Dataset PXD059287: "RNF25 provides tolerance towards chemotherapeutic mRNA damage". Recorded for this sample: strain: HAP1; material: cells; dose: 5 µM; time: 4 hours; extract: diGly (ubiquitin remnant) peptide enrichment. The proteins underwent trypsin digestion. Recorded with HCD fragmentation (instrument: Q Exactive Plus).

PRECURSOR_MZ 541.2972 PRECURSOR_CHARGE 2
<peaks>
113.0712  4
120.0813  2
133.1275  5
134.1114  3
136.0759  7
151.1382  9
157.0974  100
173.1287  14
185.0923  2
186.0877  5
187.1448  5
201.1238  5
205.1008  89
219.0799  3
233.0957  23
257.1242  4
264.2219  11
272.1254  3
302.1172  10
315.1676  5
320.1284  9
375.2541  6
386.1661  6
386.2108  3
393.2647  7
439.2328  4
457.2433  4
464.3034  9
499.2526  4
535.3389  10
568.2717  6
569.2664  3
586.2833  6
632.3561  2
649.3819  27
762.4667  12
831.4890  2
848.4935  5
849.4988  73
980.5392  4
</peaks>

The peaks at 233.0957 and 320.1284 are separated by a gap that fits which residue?
Observed 87.0327, residue mass 87.0320, matched to serine (S).

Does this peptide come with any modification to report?
Yes, the peptide has a SILAC label on K10.

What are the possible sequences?
TMSINAAELK(+4)
Posterior probability: 0.99

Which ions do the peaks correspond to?
a2+ at 205.1008, y8+ at 849.4988, y6+ at 649.3819, b2+ at 233.0957, int SI-CO at 173.1287, y7+ at 762.4667, y2+ at 264.2219, b3-H2O+ at 302.1172, y5+ at 535.3389, y4+ at 464.3034, y1+ at 151.1382, b3+ at 320.1284, y3+ at 393.2647, y3-H2O+ at 375.2541, int NAAE at 386.1661, int SIN at 315.1676, int SI at 201.1238, y1-H2O+ at 133.1275, int NA at 186.0877, y9+ at 980.5392, int NAA at 257.1242, y1-NH3+ at 134.1114, int AAE at 272.1254, int MS at 219.0799, y6-NH3+ at 632.3561, y8-H2O+ at 831.4890

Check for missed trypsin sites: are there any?
No, none.

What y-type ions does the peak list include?
y1, y2, y3, y4, y5, y6, y7, y8 and y9.

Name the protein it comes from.
Protein virilizer homolog (VIRMA, Q69YN4), residues 1430 to 1439.